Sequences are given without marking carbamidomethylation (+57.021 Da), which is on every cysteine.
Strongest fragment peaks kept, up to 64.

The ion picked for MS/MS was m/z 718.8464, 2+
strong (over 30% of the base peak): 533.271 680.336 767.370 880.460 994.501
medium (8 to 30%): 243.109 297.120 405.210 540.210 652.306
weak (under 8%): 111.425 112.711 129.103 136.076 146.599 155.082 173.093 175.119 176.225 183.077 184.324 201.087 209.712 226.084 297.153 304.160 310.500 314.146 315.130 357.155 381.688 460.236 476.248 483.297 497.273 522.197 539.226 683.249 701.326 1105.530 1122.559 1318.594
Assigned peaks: 173.093 (a2) | 175.119 (y1) | 183.077 (b2-H2O) | 201.087 (b2) | 243.109 (int(NQ)) | 297.120 (b3-H2O) | 304.160 (y2) | 314.146 (int(ANQ)) | 315.130 (b3) | 357.155 (int(NQN)) | 405.210 (y3) | 476.248 (y4) | 533.271 (y5) | 539.226 (b5-H2O) | 540.210 (b5-NH3) | 652.306 (b6-H2O) | 680.336 (y6) | 767.370 (y7) | 880.460 (y8) | 994.501 (y9) | 1105.530 (y10-NH3) | 1122.559 (y10)
Rank 1: EANQNLSFGATER
Certainty: 0.99
Not ruled out: n/a
PTMs: none; Elemental formula: C59H93N19O23; Calculated mass: 1435.6692 Da; Precursor neutral mass: 1435.678 Da; Residues the ladder does not order: E1-A2

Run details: Sample origin: Homo sapiens. Fragmentation mode: HCD.